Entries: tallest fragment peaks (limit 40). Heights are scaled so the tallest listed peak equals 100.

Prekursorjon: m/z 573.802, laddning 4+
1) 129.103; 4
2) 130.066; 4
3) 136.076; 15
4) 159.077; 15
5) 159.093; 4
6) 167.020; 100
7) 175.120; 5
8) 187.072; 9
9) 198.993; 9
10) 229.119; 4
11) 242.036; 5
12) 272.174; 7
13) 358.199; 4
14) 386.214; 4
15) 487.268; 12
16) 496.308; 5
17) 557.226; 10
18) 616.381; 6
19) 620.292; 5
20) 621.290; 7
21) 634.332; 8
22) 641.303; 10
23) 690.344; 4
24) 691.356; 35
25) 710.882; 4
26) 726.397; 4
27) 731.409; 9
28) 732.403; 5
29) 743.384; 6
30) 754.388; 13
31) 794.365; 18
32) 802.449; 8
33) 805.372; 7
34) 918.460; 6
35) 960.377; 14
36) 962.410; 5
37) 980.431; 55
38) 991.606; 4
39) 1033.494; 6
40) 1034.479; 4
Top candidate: VRVDSWEDGQEPILHVEKR
Assignment confidence: toss-up
Peaks accounted for:
y1 +R	175.12
y8	991.61
y8 2+	496.31
y12 2+	710.88
b6	743.38
W immonium	159.09

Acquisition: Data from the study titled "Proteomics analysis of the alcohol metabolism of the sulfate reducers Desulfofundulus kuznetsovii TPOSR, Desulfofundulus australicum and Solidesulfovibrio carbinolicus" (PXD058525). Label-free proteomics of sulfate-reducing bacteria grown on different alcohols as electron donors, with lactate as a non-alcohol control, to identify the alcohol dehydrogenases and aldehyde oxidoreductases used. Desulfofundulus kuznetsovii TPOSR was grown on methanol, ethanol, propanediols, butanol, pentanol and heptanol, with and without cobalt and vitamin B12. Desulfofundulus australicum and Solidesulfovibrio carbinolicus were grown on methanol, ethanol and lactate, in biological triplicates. Conditions of this sample: material: cells; genotype: wild type; treatment: electron donor: methanol; dose: 20 mM; medium: sulfate basal medium with cobalt and vitamin B12; time: mid-exponential phase. The proteins were cleaved with trypsin. For these measurements the instrument was Orbitrap Exploris 480 and fragmentation was done by HCD.